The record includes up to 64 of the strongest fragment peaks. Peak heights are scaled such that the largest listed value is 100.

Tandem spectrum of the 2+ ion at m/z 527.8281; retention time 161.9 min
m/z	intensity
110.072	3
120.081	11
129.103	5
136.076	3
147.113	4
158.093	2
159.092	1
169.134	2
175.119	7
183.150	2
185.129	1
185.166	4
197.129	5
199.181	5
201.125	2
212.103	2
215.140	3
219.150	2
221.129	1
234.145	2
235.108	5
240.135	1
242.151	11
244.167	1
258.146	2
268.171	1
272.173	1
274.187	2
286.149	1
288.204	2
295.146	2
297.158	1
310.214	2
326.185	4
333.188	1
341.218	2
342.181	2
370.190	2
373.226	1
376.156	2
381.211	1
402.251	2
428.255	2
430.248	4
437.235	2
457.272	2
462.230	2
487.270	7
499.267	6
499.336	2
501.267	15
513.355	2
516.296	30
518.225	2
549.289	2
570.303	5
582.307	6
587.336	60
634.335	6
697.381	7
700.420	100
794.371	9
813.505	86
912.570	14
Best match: AAVLLAPMLR (confident)
Modifications: none
Formula: C48H87N13O11S
Bond coverage: 7 of 9
Protein's organism: Toxoplasma gondii
Stretches of unproven order: P7-M8
Labelled peaks: 175.119 = y1, 288.204 = y2, 516.296 = y4, 587.336 = y5, 700.420 = y6, 813.505 = y7, 912.570 = y8, 242.151 = b3, 158.093 = y1-17, 499.267 = y4-17, 570.303 = y5-17, 185.129 = int. LA

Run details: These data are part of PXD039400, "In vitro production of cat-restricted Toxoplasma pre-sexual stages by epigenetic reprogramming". The study covers Homo sapiens and Toxoplasma gondii RH. Recorded for this sample: strain: RH AP2XII-1 mAID / AP2XI-2 mAID; material: infected human foreskin fibroblast cells; genotype: AP2XII-1 and AP2XI-2 conditional double knockdown (auxin-inducible degron); treatment: indole-3-acetic acid (AP2 depletion); time: 48 h; medium: DMEM with 10% fetal bovine serum. Peptides were produced with trypsin as the protease. The data come from Q Exactive HF.